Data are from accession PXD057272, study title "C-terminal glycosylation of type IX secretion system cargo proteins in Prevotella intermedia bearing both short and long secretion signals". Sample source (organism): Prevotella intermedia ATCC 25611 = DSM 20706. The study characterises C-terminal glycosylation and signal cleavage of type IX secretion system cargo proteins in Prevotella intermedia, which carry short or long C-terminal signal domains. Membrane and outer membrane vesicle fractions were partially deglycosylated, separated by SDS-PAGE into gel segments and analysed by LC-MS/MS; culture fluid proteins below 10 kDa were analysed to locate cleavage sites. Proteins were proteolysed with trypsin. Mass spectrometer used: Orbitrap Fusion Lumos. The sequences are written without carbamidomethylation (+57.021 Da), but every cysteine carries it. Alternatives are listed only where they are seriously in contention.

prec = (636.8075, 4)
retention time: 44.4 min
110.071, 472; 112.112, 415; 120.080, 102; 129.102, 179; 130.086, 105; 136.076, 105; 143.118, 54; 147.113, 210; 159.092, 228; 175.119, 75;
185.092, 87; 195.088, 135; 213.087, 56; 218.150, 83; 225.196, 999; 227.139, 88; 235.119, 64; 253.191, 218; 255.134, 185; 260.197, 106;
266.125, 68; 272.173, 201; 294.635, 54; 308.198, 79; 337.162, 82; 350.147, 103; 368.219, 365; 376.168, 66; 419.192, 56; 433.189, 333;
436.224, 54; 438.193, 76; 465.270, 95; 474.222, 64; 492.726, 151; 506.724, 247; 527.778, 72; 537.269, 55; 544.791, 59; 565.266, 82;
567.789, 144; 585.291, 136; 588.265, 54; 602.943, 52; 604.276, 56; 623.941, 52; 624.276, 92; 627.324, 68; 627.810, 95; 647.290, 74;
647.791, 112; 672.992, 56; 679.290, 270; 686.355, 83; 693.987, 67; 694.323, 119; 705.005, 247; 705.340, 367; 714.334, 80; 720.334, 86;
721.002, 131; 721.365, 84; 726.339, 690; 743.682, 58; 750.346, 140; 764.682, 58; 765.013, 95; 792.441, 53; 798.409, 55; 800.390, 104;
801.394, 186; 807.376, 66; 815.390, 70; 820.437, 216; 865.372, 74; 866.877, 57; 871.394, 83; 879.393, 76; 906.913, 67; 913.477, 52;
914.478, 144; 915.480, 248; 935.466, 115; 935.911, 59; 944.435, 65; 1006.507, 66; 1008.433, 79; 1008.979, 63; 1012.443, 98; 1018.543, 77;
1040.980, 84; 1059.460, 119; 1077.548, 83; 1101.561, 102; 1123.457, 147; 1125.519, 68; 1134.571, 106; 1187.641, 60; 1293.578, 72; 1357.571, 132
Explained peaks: 147.113 y1; 218.150 y2; 436.224 y4; 565.266 y5; 750.346 y7; 879.393 y8; 1008.433 y9; 1123.457 y10; 1357.571 y12; 679.290 y12^2; 866.877 y15^2; 623.941 y16^3; 693.987 y18^3; 726.339 y19^3; 764.682 y20^3; 253.191 b2; 368.219 b3; 465.270 b4; 544.791 b9^2; 1187.641 b10; 129.102 y1-H2O; 130.086 y1-NH3; 419.192 y4-NH3; 815.390 y8-CH4SO; 944.435 y9-CH4SO; 1059.460 y10-CH4SO; 1293.578 y12-CH4SO; 647.290 y12-CH4SO^2; 112.112 a1; 225.196 a2; 308.198 int. PPL; 350.147 int. PHD; 721.365 int. PPLHEF; 110.071 Imm-H; 120.080 Imm-F; 624.276 y16^3+i; 647.791 y12-CH4SO^2+i; 694.323 y18^3+i; 765.013 y20^3+i
Match: [Delta:H(2)C(2)]-LLDPPLHEFVPHDEEGQEAM[Oxidation]AK
Assignment confidence: probable, 85%
Modifications: an acetaldehyde adduct on the N-terminus and oxidation on M20
Error: +0.3 ppm
Intensity explained: 49%
Cleavages seen: 15 of 21
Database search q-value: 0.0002
Order not fixed by the main ion series: L1-L2, P5-L6, E8-F9, P11-H12, G16-Q17, A19-M20